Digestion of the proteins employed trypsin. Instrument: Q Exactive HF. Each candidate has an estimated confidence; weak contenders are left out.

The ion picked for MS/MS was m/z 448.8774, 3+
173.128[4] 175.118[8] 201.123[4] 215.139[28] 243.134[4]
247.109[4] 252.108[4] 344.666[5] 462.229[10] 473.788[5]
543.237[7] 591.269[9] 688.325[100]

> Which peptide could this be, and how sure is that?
{"LEYNHPETGER": "high, 99%"}

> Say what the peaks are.
175.118 y_1+, 462.229 y_4+, 591.269 y_5+, 688.325 y_6+, 344.666 y_6++, 243.134 b_2+, 543.237 y_9-NH3++, 215.139 a_2+, 252.108 int NH

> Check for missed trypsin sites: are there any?
Zero missed sites.

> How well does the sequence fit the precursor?
The theoretical value, m/z 448.8775, yields a relative error of -0.2 ppm.

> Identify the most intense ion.
That peak, m/z 688.325, is y_6+: the last 6 residues (PETGER), charge 1+.

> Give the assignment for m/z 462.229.
The annotation at m/z 462.229 is y_4+, which stands for the last 4 residues (TGER), charge 1+.